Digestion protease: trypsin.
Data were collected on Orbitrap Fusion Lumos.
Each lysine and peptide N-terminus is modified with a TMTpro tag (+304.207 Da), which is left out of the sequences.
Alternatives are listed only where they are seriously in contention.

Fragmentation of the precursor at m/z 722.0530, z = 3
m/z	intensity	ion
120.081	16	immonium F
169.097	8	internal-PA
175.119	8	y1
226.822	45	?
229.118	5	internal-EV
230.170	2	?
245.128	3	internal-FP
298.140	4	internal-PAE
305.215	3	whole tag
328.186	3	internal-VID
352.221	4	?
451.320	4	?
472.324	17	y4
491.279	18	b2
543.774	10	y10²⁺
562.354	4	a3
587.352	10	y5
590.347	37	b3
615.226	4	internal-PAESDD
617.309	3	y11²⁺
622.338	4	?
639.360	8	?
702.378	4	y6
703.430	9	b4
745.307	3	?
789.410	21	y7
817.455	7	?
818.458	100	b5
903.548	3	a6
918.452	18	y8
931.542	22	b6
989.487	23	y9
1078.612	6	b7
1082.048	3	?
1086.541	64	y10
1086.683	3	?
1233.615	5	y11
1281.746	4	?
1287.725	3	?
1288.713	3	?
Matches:
1. GEVIDIFPAESDDIALR (confidence 0.99)
Modified residues: only the fixed ones; Molecular formula: C90[13C]7H155N21[15N]2O32; Calculated monoisotopic mass: 2163.1384 Da; Bond coverage: 13 of 16; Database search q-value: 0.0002; Observed mass: 2163.137 Da